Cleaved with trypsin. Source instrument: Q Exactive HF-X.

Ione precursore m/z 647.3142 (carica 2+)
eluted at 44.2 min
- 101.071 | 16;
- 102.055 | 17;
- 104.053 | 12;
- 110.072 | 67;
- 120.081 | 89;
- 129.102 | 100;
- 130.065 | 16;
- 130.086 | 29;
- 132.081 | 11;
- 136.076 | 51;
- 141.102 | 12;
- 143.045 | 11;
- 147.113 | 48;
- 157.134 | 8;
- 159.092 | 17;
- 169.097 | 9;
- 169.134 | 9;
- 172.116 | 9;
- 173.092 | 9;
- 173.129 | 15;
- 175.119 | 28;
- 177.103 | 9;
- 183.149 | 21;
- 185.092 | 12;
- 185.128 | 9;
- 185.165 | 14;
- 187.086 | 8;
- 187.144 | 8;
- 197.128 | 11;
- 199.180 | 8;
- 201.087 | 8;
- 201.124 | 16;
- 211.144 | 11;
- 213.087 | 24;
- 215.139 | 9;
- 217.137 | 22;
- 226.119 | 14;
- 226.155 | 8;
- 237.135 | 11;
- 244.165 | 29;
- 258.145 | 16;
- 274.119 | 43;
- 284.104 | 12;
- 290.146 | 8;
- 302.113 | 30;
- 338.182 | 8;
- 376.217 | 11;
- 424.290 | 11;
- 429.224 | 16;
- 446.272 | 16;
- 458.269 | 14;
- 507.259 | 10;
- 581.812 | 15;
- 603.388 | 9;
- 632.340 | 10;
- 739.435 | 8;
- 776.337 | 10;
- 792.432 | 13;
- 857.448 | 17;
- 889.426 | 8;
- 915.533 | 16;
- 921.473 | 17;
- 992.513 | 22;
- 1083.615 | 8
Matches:
#1 DWAEATLMTQK (confident, 99%)
Modifications: none | Molecular formula: C56H88N14O19S | Matched intensity: 35% | Backbone bonds with an ion: 6 of 10 | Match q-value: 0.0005 | Measured neutral mass: 1292.614 Da | Stretches of unproven order: D1-W2, A5-L7, T9-Q10
Fragment matches: 147.113 [y1+]; 376.217 [y3+]; 507.259 [y4+]; 792.432 [y7+]; 921.473 [y8+]; 992.513 [y9+]; 302.113 [b2+]; 129.102 [y1-H2O+]; 130.086 [y1-NH3+]; 258.145 [y2-NH3+]; 284.104 [b2-H2O+]; 274.119 [a2+]; 101.071 [Q immonium]; 102.055 [E immonium]; 104.053 [M immonium]; 159.092 [W immonium]